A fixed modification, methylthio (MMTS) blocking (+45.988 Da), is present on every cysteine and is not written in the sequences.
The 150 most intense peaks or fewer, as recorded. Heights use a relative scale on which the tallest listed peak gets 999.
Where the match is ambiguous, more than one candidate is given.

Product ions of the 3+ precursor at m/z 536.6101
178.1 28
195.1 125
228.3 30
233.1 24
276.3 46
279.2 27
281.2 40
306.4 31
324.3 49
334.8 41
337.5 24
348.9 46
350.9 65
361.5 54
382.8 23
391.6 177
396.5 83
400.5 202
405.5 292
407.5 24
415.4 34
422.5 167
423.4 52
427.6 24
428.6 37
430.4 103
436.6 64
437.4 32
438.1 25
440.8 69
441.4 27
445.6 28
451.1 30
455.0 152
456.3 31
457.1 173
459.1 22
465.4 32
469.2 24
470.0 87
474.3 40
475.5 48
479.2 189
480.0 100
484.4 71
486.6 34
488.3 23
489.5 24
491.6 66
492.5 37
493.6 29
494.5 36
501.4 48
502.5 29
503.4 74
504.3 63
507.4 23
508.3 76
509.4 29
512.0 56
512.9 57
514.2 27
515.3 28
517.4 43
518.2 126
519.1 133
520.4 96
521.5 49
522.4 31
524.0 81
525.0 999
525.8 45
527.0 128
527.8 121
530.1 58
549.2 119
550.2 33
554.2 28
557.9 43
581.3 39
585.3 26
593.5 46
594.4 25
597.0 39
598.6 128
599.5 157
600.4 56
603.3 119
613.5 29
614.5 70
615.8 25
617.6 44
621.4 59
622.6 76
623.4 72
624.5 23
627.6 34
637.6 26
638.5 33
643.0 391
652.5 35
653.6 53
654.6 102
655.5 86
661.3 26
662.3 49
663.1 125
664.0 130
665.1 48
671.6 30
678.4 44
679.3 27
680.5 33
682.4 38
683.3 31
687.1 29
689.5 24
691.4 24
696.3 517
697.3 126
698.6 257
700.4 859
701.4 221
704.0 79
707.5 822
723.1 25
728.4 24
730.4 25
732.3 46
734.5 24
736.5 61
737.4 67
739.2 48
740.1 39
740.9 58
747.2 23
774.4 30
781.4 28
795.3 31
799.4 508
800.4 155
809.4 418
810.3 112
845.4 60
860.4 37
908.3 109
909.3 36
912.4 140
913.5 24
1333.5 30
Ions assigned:
  700.4 y5
  799.4 y6 +V
  912.4 y7 +L
  457.1 y7(2+)
  643.0 y11(2+)
  707.5 y12(2+) +E
  195.1 b2 +GH
  549.2 b6
  696.3 b7 +F
  809.4 b8 +L
  405.5 b8(2+)
  908.3 b9 +V
  455.0 b9(2+)
  682.4 y5-18
  698.6 y12-18(2+)
  550.2 b6 M+1
  697.3 b7 M+1
  701.4 y5 M+1
  800.4 y6 M+1
  810.3 b8 M+1
  909.3 b9 M+1
  913.5 y7 M+1
Best candidate: GHEGPAFLVYDFKK, 0.99
Calculated mass: 1606.8144 Da; Source protein: Cytochrome c oxidase subunit 4 (BEMITA_LOCUS8931, A0A9P0AEP5); Location: 29-42; Species: Bemisia tabaci; Termini: one end was not made by the enzyme; Residues whose order the peaks leave open: G1-H2, G4-A6, Y10-K14

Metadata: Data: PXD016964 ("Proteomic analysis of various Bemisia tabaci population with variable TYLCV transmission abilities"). The biological source of the sample is Bemisia tabaci. Recorded for this sample: material: whole adult insects; medium: cotton seedlings. Peptides were produced with trypsin as the protease. The instrument was LTQ Orbitrap Velos. Fragments were measured at unit resolution, so match them within 0.5 m/z.